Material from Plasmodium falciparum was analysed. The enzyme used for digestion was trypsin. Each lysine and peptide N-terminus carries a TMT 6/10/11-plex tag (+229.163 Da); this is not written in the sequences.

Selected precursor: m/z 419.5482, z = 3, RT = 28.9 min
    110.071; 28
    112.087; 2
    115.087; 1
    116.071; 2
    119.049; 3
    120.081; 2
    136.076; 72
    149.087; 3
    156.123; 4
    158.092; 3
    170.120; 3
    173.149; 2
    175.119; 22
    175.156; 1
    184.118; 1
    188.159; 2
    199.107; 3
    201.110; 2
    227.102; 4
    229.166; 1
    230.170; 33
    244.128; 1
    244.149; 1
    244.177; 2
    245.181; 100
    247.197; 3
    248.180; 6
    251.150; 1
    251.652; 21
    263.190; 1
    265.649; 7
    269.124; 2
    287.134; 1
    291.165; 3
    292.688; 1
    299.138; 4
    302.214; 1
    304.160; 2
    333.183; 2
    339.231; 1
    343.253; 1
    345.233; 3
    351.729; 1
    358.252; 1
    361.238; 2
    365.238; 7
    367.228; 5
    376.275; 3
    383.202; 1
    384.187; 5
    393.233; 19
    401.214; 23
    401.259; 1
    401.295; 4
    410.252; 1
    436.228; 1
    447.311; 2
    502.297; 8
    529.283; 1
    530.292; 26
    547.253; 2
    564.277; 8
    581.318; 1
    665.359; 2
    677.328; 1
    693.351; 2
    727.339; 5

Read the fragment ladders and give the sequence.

With a charge of 3+, the precursor at m/z 419.5482 amounts to 1255.623 Da as a neutral molecule.

y ladder as read from the C-terminus, with water plus a proton (19.018) as the base:
y1 175.119: +156.101 = R
y2 304.160: +129.041 = E
y3 401.214: +97.054 = P
y4 564.277: +163.063 = Y
y5 727.339: +163.062 = Y
Intact peptide (MH+) less the final y ion: 529.29 = tentatively H + Y, or N + W, after taking off the terminal +229.16, order unknown

b ions in order from the N-terminus, measured from a proton (1.007):
b1 393.233: +392.226 = Y with the terminal +229.16
b2 530.292: +137.059 = H
b3 693.351: +163.059 = Y

The matched sequence, YHYYPER, has a theoretical mass of 1255.619 Da.

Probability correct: 0.99
Interpreted peaks:
- 110.071: imm. H
- 112.087: imm. R-NH3
- 136.076: imm. Y
- 158.092: y1-NH3+
- 175.119: y1+
- 199.107: internal PE-CO
- 201.110: y3++
- 227.102: internal PE
- 230.170: tag ion
- 265.649: b2++
- 287.134: y2-NH3+
- 304.160: y2+
- 365.238: a1+
- 383.202: y3-H2O+
- 384.187: y3-NH3+
- 393.233: b1+
- 401.214: y3+
- 502.297: a2+
- 530.292: b2+
- 547.253: y4-NH3+
- 564.277: y4+
- 665.359: a3+
- 693.351: b3+
- 727.339: y5+